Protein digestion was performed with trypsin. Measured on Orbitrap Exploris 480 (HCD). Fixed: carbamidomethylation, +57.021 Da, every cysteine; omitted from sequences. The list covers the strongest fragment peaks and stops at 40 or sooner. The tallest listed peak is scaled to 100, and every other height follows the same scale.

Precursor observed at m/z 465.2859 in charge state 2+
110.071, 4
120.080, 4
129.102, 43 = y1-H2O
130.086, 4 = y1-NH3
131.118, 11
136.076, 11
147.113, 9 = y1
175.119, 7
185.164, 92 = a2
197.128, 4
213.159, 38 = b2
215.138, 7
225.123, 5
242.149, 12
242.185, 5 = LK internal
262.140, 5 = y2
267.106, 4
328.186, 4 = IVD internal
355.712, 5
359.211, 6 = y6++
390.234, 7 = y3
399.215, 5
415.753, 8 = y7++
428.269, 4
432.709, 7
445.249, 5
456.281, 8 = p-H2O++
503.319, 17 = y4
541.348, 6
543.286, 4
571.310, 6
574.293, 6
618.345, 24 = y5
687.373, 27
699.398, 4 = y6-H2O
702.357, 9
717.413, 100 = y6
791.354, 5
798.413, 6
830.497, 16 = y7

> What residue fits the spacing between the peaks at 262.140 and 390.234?
For a gap of 128.094, the match is lysine (K), with residue mass 128.095.

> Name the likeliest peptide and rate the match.
- VIVDLKDK, 0.99

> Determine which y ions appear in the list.
y1, y2, y3, y4, y5, y6 and y7.

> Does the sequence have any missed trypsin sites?
The count is 1, after K6.